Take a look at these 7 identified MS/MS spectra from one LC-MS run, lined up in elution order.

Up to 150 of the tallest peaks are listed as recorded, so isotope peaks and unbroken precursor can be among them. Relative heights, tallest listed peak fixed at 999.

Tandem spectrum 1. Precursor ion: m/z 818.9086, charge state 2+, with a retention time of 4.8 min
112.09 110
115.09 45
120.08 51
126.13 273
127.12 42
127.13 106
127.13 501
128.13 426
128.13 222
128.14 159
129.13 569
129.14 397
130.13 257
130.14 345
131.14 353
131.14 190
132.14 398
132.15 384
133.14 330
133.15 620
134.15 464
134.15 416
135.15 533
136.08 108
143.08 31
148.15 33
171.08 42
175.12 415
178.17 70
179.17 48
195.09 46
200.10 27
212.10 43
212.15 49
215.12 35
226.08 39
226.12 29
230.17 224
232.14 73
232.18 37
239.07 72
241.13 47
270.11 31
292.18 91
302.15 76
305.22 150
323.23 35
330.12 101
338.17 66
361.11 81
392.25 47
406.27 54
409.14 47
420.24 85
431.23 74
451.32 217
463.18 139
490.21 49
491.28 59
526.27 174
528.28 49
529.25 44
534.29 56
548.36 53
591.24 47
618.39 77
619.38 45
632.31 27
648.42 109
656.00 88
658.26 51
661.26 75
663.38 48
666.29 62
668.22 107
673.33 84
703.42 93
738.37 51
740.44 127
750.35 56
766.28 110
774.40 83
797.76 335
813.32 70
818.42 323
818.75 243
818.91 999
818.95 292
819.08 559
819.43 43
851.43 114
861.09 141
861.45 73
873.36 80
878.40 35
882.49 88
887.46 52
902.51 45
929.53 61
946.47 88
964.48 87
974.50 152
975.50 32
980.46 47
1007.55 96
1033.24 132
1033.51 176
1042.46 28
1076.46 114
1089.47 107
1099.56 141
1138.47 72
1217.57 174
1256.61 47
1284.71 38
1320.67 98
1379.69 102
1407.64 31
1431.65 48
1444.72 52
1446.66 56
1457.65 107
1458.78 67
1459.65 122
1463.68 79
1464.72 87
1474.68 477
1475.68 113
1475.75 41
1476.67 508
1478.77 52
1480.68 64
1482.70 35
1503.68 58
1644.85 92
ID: [+304.2071]-DNESTISFYTR, 99%
Explained peaks: 175.12 y1 +R, 673.33 y5, 887.46 y7 +TI, 974.50 y8 +S, 1217.57 y10 +NE, 420.24 b1 +[+304.2071]-D, 534.29 b2 +N, 750.35 b4 +ES, 964.48 b6 +TI, 946.47 b6-H2O, 1033.51 b7-H2O, 392.25 a1, 818.91 parent^2, 112.09 imm. R-NH3, 120.08 imm. F, 136.08 imm. Y, 126.13 reporter, 127.12 reporter, 127.13 reporter, 127.13 reporter, 128.13 reporter, 128.13 reporter, 128.14 reporter, 129.13 reporter, 129.14 reporter, 130.13 reporter, 130.14 reporter, 131.14 reporter, 131.14 reporter, 132.14 reporter, 132.15 reporter, 133.14 reporter, 133.15 reporter, 134.15 reporter, 134.15 reporter, 135.15 reporter, 975.50 y8+i

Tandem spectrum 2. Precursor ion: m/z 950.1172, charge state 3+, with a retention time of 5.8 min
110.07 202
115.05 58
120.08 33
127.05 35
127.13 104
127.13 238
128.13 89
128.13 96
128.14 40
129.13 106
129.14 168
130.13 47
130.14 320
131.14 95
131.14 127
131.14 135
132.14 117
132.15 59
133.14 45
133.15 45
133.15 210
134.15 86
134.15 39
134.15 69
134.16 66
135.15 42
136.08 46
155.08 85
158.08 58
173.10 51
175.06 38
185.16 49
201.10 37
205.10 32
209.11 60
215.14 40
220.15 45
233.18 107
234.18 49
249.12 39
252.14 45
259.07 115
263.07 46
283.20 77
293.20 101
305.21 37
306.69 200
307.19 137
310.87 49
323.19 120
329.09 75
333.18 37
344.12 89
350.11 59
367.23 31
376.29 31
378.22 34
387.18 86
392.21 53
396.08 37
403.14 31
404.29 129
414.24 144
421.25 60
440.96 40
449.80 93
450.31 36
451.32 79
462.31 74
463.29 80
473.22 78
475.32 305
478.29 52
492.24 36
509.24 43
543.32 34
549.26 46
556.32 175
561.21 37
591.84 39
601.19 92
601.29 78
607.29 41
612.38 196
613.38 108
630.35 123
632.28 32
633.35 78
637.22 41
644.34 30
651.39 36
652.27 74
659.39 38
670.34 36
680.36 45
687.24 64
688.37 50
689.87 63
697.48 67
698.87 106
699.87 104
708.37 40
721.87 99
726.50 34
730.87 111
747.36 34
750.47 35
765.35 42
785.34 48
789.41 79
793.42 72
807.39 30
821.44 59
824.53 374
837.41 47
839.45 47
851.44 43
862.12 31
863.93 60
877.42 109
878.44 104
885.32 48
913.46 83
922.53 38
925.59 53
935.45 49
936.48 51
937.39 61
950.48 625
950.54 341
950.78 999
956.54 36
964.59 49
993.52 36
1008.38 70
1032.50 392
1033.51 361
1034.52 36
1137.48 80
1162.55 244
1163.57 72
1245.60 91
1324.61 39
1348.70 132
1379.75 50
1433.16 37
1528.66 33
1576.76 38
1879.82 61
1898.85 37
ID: [+304.2071]-VAHIVTGEM[+15.9949]DSYEPGAYTEGVM[+15.9949]R, 90%
Explained peaks: 607.29 y5, 404.29 b1 +[+304.2071]-V, 475.32 b2 +A, 612.38 b3 +H, 306.69 b3^2, 824.53 b5 +IV, 925.59 b6 +T, 463.29 b6^2, 556.32 b8^2 +GE, 730.87 b11^2 +M[+15.9949]DS, 414.24 y4-CH4SO, 644.34 y6-CH4SO, 878.44 y8-CH4SO, 935.45 y9-CH4SO, 1032.50 y10-CH4SO, 1324.61 y12-CH4SO, 964.59 b7-H2O, 721.87 b11-H2O^2, 376.29 a1, 387.18 int. VTGE, 421.25 int. AHIV, 110.07 imm. H, 136.08 imm. Y, 305.21 intact tag, 127.13 reporter, 127.13 reporter, 128.13 reporter, 128.13 reporter, 128.14 reporter, 129.13 reporter, 129.14 reporter, 130.13 reporter, 130.14 reporter, 131.14 reporter, 131.14 reporter, 131.14 reporter, 132.14 reporter, 132.15 reporter, 133.14 reporter, 133.15 reporter, 133.15 reporter, 134.15 reporter, 134.15 reporter, 134.15 reporter, 134.16 reporter, 135.15 reporter, 307.19 b3^2+i, 1033.51 y10-CH4SO+i

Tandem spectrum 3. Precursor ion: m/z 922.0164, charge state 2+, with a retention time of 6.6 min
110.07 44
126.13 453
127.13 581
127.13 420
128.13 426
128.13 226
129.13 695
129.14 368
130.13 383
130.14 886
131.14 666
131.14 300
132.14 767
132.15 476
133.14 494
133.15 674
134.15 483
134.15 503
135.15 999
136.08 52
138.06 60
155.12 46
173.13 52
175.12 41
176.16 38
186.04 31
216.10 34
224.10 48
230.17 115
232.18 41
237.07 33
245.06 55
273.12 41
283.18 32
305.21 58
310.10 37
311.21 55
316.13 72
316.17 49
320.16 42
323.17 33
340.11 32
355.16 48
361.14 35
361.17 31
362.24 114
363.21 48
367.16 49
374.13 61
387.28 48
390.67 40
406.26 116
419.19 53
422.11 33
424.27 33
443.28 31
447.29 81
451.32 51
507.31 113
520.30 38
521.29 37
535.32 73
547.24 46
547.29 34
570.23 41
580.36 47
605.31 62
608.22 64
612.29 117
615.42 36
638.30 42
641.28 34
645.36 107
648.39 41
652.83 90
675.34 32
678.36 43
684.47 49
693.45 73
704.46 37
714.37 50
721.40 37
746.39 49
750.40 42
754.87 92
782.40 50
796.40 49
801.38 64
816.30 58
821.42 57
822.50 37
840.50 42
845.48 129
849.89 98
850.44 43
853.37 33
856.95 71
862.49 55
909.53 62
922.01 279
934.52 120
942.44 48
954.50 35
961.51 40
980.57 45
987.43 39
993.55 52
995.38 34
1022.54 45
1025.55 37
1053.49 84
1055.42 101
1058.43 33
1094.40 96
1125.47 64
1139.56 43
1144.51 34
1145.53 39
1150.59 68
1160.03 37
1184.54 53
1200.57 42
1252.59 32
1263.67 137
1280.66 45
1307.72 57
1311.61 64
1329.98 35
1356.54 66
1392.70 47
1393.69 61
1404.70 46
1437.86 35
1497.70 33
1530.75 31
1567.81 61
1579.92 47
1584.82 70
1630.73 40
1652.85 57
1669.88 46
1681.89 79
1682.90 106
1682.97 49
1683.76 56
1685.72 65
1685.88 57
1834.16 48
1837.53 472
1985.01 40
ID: [+304.2071]-TEQSLASELEK[+304.2071], 99%
Explained peaks: 451.32 y1 +K[+304.2071], 580.36 y2 +E, 693.45 y3 +L, 822.50 y4 +E, 909.53 y5 +S, 980.57 y6 +A, 406.26 b1 +[+304.2071]-T, 535.32 b2 +E, 750.40 b4 +QS, 934.52 b6 +LA, 1150.59 b8 +SE, 1263.67 b9 +L, 1392.70 b10 +E, 645.36 b3-H2O, 845.48 b5-H2O, 507.31 a2, 126.13 reporter, 127.13 reporter, 127.13 reporter, 128.13 reporter, 128.13 reporter, 129.13 reporter, 129.14 reporter, 130.13 reporter, 130.14 reporter, 131.14 reporter, 131.14 reporter, 132.14 reporter, 132.15 reporter, 133.14 reporter, 133.15 reporter, 134.15 reporter, 134.15 reporter, 135.15 reporter

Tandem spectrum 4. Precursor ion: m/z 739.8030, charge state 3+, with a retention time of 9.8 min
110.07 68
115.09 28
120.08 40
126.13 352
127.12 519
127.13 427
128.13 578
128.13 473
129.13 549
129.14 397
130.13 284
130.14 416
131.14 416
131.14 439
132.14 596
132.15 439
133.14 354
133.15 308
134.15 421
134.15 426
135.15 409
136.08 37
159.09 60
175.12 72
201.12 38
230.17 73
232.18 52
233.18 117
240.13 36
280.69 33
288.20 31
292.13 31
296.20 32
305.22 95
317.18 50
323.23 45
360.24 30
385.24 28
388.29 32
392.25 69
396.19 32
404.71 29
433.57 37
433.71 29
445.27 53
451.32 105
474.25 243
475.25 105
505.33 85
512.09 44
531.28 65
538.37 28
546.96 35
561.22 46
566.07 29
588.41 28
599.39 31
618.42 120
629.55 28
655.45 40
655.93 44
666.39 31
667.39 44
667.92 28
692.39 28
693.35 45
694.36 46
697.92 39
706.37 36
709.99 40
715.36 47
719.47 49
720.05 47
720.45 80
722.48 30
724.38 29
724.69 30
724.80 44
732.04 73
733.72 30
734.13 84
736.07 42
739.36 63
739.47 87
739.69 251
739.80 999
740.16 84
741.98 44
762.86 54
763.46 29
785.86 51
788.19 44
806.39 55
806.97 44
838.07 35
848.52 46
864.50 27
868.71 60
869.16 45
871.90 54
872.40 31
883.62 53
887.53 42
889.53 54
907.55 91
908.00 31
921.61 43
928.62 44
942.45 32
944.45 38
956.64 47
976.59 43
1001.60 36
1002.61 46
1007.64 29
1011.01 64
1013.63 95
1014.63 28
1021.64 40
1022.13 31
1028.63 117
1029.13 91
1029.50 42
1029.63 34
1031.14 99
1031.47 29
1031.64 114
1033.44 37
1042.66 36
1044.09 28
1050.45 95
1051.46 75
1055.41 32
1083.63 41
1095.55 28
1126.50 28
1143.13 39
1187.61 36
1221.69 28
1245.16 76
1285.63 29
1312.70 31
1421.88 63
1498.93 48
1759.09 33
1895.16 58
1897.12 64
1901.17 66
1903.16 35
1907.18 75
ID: [+304.2071]-SLLTSTINSIK[+304.2071]K[+304.2071], 99%
Explained peaks: 451.32 y1 +K[+304.2071], 883.62 y2 +K[+304.2071], 599.39 y5^2 +NSI, 655.93 y6^2 +I, 392.25 b1 +[+304.2071]-S, 505.33 b2 +L, 618.42 b3 +L, 719.47 b4 +T, 907.55 b6 +ST, 1221.69 b9 +INS, 848.52 y10-NH3^2, 889.53 b6-H2O, 1002.61 b7-H2O, 734.13 parent-NH3^3, 739.80 parent^3, 305.22 intact tag, 126.13 reporter, 127.12 reporter, 127.13 reporter, 128.13 reporter, 128.13 reporter, 129.13 reporter, 129.14 reporter, 130.13 reporter, 130.14 reporter, 131.14 reporter, 131.14 reporter, 132.14 reporter, 132.15 reporter, 133.14 reporter, 133.15 reporter, 134.15 reporter, 134.15 reporter, 135.15 reporter

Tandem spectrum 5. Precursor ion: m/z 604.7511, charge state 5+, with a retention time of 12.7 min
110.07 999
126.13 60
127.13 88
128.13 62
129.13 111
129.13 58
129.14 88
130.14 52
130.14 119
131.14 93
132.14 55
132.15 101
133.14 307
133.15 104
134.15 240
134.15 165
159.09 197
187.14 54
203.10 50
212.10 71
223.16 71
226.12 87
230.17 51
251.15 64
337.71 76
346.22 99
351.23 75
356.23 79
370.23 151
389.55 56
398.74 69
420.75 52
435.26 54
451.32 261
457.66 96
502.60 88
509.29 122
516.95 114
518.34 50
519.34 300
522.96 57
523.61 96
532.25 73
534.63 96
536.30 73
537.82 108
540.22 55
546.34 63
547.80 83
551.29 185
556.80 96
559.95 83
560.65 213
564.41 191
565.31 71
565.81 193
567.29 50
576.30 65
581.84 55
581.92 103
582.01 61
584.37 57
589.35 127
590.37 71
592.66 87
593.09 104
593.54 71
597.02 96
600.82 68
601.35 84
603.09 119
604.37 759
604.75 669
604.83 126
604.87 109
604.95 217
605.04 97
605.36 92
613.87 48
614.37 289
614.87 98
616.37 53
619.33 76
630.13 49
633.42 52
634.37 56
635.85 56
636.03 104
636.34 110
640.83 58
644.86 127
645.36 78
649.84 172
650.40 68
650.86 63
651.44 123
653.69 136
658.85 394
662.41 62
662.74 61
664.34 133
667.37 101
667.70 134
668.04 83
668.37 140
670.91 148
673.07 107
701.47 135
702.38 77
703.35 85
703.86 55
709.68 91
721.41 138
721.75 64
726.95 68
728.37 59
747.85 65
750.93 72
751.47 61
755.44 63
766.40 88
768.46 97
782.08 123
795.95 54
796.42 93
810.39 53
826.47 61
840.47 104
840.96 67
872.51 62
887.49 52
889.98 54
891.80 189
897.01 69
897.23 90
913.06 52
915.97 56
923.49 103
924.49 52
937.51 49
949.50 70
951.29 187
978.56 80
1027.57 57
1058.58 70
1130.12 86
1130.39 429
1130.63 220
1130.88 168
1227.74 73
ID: [+304.2071]-TLHTTASNWLHLIPQTLSHLK[+304.2071], 99%
Explained peaks: 451.32 y1 +K[+304.2071], 564.41 y2 +L, 701.47 y3 +H, 351.23 y3^2, 1227.74 y8, 614.37 y8^2, 670.91 y9^2 +I, 721.41 y16^3, 519.34 b2 +[+304.2071]-TL, 1130.63 b8, 565.81 b8^2, 658.85 b9^2 +W, 522.96 b11^3 +LH, 840.47 b12^2 +L, 560.65 b12^3, 897.01 b13^2 +I, 662.41 y9-NH3^2, 370.23 b4-H2O^2, 420.75 b5-H2O^2, 556.80 b8-H2O^2, 649.84 b9-H2O^2, 601.35 parent-NH3^5, 604.75 parent^5, 664.34 int. PQTLSH, 110.07 imm. H, 159.09 imm. W, 126.13 reporter, 127.13 reporter, 128.13 reporter, 129.13 reporter, 129.13 reporter, 129.14 reporter, 130.14 reporter, 130.14 reporter, 131.14 reporter, 132.14 reporter, 132.15 reporter, 133.14 reporter, 133.15 reporter, 134.15 reporter, 134.15 reporter, 604.95 parent^5+i, 614.87 y8^2+i, 721.75 y16^3+i

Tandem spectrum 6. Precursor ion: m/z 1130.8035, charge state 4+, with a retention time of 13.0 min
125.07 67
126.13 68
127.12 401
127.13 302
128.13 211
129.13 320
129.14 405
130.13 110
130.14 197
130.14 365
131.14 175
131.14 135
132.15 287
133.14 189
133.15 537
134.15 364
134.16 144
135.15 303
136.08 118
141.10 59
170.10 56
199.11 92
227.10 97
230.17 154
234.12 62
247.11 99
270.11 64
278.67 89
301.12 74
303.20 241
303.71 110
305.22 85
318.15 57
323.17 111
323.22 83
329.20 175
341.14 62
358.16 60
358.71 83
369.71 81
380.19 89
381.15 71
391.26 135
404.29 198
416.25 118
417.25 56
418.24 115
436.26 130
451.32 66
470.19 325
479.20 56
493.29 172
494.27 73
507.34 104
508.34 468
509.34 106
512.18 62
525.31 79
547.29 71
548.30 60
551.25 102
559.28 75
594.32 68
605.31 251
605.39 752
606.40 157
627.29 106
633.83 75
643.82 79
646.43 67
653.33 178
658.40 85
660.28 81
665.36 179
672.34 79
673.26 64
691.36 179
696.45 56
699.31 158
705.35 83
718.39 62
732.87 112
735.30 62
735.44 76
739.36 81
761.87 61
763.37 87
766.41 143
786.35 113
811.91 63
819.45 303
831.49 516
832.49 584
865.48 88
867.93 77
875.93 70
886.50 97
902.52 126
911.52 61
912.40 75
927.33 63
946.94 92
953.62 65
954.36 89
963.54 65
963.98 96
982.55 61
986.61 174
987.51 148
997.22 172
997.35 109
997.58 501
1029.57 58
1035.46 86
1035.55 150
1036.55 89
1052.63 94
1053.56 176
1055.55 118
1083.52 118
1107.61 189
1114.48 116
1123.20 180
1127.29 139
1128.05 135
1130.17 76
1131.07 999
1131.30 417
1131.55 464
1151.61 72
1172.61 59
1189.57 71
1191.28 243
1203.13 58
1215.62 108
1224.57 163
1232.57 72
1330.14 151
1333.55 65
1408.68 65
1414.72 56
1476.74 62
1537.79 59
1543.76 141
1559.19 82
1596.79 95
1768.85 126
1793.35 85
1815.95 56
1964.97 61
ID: [+304.2071]-VTC[+57.0215]TVSTPDGAELDVDVVENHDGTFDIYYTAPEPGK[+304.2071], 90%
Explained peaks: 451.32 y1 +K[+304.2071], 508.34 y2 +G, 605.39 y3 +P, 303.20 y3^2, 831.49 y5 +PE, 416.25 y5^2, 902.52 y6 +A, 404.29 b1 +[+304.2071]-V, 665.36 b3 +TC[+57.0215], 766.41 b4 +T, 865.48 b5 +V, 1053.56 b7 +ST, 1964.97 b16, 1408.68 b24^2, 493.29 y7-H2O^2, 1035.55 b7-H2O, 270.11 int. PDG, 341.14 int. PDGA, 358.16 int. ELD, 381.15 int. ENH, 470.19 int. PDGAE, 136.08 imm. Y, 126.13 reporter, 127.12 reporter, 127.13 reporter, 128.13 reporter, 129.13 reporter, 129.14 reporter, 130.13 reporter, 130.14 reporter, 130.14 reporter, 131.14 reporter, 131.14 reporter, 132.15 reporter, 133.14 reporter, 133.15 reporter, 134.15 reporter, 134.16 reporter, 135.15 reporter, 509.34 y2+i, 606.40 y3+i, 1036.55 b7-H2O+i

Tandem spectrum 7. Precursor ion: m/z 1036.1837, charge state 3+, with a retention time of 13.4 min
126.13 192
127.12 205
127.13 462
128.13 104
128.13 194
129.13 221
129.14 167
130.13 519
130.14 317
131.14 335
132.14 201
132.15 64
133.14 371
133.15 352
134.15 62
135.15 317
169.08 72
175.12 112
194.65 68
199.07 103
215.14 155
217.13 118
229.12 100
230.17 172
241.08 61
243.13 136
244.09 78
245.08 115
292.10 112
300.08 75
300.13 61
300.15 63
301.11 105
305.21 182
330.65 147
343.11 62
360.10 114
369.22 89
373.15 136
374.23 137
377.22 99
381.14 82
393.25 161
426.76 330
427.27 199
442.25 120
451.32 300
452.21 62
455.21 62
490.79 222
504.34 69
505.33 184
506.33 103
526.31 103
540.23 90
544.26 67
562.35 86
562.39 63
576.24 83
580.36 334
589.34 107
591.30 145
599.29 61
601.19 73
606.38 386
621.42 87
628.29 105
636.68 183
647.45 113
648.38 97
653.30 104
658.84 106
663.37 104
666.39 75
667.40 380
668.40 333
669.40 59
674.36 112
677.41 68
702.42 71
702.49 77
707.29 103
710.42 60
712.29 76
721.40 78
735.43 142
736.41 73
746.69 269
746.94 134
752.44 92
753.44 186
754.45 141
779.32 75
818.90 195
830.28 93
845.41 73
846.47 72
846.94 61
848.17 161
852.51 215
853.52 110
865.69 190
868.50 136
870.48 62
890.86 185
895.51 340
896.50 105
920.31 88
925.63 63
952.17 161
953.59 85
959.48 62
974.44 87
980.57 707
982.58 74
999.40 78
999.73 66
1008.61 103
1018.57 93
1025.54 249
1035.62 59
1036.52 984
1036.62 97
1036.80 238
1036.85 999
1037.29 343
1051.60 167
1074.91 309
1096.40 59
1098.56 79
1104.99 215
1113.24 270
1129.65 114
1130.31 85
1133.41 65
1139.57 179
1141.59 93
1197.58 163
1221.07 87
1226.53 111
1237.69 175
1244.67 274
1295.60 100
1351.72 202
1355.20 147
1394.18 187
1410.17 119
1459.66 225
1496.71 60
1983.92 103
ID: [+304.2071]-SLTFVQAGQDLEENMDEDISEK[+304.2071], 99%
Explained peaks: 451.32 y1 +K[+304.2071], 580.36 y2 +E, 667.40 y3 +S, 895.51 y5 +DI, 1139.57 y7 +DE, 505.33 b2 +[+304.2071]-SL, 606.38 b3 +T, 753.44 b4 +F, 852.51 b5 +V, 980.57 b6 +Q, 1051.60 b7 +A, 1351.72 b10 +GQD, 562.35 y2-H2O, 735.43 b4-H2O, 301.11 int. GQD, 360.10 int. DED, 305.21 intact tag, 126.13 reporter, 127.12 reporter, 127.13 reporter, 128.13 reporter, 128.13 reporter, 129.13 reporter, 129.14 reporter, 130.13 reporter, 130.14 reporter, 131.14 reporter, 132.14 reporter, 132.15 reporter, 133.14 reporter, 133.15 reporter, 134.15 reporter, 135.15 reporter, 506.33 b2+i, 668.40 y3+i, 669.40 y3+2i, 853.52 b5+i

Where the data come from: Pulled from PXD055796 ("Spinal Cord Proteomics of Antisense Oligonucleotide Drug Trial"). organism=Homo sapiens. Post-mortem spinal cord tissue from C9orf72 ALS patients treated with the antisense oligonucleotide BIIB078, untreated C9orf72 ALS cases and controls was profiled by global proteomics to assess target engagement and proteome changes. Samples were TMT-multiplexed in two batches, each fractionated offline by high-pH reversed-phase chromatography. Experimental condition: run type: fraction series; material: spinal cord tissue; extract: high-pH reversed-phase peptide fraction; fraction: 56. The digest was prepared with trypsin. Data were collected with HCD fragmentation on Orbitrap Astral.